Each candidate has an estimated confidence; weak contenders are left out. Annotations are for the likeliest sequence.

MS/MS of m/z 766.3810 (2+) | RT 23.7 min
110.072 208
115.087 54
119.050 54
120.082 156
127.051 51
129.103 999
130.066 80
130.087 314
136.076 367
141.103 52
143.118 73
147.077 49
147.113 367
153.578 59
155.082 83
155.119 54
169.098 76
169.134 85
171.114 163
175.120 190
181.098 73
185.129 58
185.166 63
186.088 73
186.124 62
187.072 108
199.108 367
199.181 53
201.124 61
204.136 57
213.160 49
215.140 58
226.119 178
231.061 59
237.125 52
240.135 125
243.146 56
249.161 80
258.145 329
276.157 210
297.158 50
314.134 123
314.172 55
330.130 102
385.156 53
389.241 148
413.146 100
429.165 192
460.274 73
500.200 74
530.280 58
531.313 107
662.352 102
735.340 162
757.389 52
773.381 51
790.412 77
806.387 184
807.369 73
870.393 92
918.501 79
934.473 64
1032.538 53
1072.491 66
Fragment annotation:
| m/z | ion |
|---|---|
| 129.103 | y1-18 |
| 199.108 | b2 |
| 147.113 | y1 |
| 258.145 | y2-18 |
| 130.087 | y1-17 |
| 276.157 | y2 |
| 429.165 | b4 |
| 171.114 | a2 |
| 389.241 | y3 |
| 314.134 | b3 |
| 531.313 | y5 |
| 662.352 | y6 |
| 330.130 | VDD internal |
| 870.393 | b8 |
| 918.501 | y8 |
| 790.412 | y7 |
| 500.200 | b5 |
| 460.274 | y4 |
| 181.098 | b2-18 |
| 1072.491 | b10 |
| 314.172 | ALE internal |
| 1032.538 | y9 |
| 773.381 | y7-17 |
Candidate: (fo)-AVDDANKQMAALEK, probability 90%
PTMs: formylation on the N-terminus
Molecular formula: C63H106N18O24S
Intensity explained: 53%
Bonds covered: 12 of 13
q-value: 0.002

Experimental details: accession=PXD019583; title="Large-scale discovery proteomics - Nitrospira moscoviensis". Source species: Nitrospira moscoviensis. Sample details: strain: M-1; genome: NZ_CP011801.1; material: cells; medium: NOB mineral salts medium with nitrite; setting: membrane bioreactor, steady state; extract: membrane protein fraction (DDM solubilised). The protease used was trypsin. Spectra from Q Exactive.